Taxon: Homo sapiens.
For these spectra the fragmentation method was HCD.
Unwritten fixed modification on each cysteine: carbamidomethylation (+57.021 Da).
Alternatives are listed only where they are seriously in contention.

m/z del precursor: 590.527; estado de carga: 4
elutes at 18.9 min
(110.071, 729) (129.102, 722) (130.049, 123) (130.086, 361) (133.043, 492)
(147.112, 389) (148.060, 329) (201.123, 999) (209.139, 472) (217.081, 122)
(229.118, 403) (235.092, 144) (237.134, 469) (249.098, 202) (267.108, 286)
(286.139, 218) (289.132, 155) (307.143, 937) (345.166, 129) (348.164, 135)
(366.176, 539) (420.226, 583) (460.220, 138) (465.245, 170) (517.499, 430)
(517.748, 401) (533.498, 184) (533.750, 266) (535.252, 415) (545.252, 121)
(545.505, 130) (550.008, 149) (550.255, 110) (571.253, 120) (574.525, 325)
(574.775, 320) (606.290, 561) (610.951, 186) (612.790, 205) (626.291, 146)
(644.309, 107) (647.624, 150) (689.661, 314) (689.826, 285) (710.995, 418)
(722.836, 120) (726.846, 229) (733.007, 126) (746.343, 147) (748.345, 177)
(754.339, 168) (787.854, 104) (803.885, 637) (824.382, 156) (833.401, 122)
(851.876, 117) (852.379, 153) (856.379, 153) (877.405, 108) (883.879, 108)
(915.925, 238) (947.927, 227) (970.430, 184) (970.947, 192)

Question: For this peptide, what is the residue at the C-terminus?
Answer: The residue is lysine (K).

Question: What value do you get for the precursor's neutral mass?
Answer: 2358.079 Da, which is the difference m/z − 1.00728 multiplied by 4.

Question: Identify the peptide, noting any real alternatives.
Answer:
1. VEHVKEECDRLGPGM[+15.9949]ADICK, 99%

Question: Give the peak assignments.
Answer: 110.071 = H immonium; 129.102 = y(1)-H2O; 130.086 = y(1)-NH3; 133.043 = C(cam) immonium; 147.112 = y(1); 201.123 = a(2); 209.139 = HV-CO internal; 229.118 = b(2); 237.134 = HV internal; 249.098 = EH-H2O internal; 267.108 = EH internal; 289.132 = y(2)-H2O; 307.143 = y(2); 348.164 = b(3)-H2O; 366.176 = b(3); 420.226 = y(3); 465.245 = b(4); 533.498 = y(18)⁴⁺; 533.750 = y(18)⁴⁺ 13C; 535.252 = y(4); 545.252 = CDRL internal; 574.525 = precursor-CH4SO⁴⁺; 574.775 = precursor-CH4SO⁴⁺ 13C; 606.290 = y(5); 689.826 = b(11)-NH3²⁺; 710.995 = y(18)³⁺; 726.846 = b(12)²⁺; 803.885 = b(14)²⁺; 851.876 = y(15)-CH4SO²⁺; 852.379 = y(15)-CH4SO²⁺ 13C; 877.405 = b(15)²⁺; 883.879 = y(15)²⁺; 915.925 = y(16)-CH4SO²⁺; 947.927 = y(16)²⁺; 970.430 = b(17)²⁺